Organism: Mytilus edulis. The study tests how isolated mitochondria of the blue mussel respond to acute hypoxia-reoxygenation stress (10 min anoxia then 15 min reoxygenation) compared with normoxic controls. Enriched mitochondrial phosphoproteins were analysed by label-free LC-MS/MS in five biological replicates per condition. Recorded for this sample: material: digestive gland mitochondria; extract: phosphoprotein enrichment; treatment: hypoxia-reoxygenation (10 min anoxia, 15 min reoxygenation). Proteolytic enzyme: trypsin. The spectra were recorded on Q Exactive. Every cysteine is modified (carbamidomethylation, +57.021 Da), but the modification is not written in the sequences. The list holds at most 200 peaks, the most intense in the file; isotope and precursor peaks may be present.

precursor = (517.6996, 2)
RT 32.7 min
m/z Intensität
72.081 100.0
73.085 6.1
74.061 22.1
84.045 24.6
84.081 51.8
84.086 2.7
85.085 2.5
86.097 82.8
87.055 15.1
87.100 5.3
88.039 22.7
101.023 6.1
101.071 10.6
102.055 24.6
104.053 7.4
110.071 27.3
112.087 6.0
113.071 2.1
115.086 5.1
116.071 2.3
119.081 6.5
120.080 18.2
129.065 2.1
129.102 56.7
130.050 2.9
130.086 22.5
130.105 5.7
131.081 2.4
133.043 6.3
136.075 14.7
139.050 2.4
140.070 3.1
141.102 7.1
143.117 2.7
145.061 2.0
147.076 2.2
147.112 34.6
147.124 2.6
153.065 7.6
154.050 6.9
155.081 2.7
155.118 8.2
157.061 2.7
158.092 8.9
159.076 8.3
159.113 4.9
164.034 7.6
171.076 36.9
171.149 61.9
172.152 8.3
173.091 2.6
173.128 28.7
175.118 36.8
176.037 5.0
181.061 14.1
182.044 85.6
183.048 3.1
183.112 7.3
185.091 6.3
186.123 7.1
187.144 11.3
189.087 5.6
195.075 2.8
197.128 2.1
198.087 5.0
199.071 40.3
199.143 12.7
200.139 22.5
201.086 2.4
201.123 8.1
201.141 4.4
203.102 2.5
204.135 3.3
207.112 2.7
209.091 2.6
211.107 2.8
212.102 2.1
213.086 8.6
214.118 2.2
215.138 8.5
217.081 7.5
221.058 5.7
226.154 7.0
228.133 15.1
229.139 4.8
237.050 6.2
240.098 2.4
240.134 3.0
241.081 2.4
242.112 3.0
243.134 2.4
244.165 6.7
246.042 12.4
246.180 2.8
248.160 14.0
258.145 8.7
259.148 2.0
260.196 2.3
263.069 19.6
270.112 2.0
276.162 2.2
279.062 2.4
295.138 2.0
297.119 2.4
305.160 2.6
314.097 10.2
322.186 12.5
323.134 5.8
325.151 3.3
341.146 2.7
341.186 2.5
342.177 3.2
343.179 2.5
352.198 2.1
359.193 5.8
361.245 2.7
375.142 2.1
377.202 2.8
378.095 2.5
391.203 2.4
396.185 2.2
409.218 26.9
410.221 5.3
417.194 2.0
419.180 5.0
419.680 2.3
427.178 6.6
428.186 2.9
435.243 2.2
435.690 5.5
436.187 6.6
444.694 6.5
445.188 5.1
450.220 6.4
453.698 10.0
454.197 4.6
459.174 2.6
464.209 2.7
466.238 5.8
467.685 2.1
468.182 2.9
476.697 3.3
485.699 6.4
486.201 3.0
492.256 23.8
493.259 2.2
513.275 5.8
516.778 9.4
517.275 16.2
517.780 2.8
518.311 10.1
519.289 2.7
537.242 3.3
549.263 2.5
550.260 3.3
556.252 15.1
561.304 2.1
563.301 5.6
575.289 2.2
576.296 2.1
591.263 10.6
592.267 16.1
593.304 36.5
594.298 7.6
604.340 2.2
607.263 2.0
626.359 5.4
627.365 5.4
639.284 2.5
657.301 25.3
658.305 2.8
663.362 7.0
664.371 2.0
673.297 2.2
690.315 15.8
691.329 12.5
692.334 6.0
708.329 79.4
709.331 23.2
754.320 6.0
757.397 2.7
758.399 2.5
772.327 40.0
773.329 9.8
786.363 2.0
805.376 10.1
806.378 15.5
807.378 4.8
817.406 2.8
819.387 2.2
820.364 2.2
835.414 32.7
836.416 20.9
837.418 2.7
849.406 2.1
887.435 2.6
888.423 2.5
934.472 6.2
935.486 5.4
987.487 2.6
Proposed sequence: DM(+15.99)DTM(+15.99)SFR
Conf.: probable
Formula: C40H63N11O17S2 | Mass error: +0.2 ppm | Intensity explained: 26% | Cleavages seen: 6 of 7 | Measured neutral mass: 1033.385 Da | Residues the ladder does not order: D1-M2
Assignments: y1 = 175.12, y2 = 322.19, y3 = 409.22, y4 = 556.25, y5 = 657.30, y6 = 772.33, b2 = 263.07, b3 = 378.10, y1-NH3 = 158.09, y2-NH3 = 305.16, y3-H2O = 391.20, y4-CH4SO = 492.26, y5-CH4SO = 593.30, y5-H2O = 639.28, y6-CH4SO = 708.33, y6-H2O = 754.32, b2-CH4SO = 199.07, b3-CH4SO = 314.10, a1 = 88.04, parent-CH4SO²⁺ = 485.70, immonium T = 74.06, immonium M = 104.05, immonium R-NH3 = 112.09, immonium F = 120.08, y3 iso1 = 410.22, parent-CH4SO²⁺ iso1 = 486.20, y4-CH4SO iso1 = 493.26, y5 iso1 = 658.31, y6-CH4SO iso1 = 709.33, y6 iso1 = 773.33